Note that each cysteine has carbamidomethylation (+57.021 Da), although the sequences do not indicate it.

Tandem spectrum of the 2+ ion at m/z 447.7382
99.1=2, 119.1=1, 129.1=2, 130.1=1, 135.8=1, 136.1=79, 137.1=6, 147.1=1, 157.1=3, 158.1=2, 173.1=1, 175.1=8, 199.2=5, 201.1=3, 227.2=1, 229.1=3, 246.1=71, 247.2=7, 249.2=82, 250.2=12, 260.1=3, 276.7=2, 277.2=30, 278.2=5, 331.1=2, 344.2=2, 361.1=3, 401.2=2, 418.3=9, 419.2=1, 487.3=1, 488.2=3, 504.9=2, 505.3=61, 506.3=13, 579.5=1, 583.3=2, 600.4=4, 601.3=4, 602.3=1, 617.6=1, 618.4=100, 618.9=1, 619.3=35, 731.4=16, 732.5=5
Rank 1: YLISGDAR
P(correct): 99%
Calculated mass: 893.4607 Da | Error: +1.3 ppm | Bond coverage: 7 of 7 | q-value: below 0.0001 | From protein: 30S ribosomal protein S9 (Nmar_0425, A9A5C2)
Ions assigned:
157.1	y1-H2O
175.1	y1
229.1	y2-NH3
246.1	y2
249.2	a2
260.1	b2-NH3
277.2	b2
361.1	y3
401.2	y4-NH3
418.3	y4
419.2	y4+i
488.2	y5-NH3
505.3	y5
506.3	y5+i
600.4	y6-H2O
618.4	y6
731.4	y7
732.5	y7+i

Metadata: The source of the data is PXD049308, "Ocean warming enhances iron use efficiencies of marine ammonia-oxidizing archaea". Material from Nitrosopumilus maritimus SCM1 was analysed. The digesting enzyme was trypsin. For these measurements the instrument was Orbitrap Fusion. MS2 resolution: low (0.5 m/z tolerance).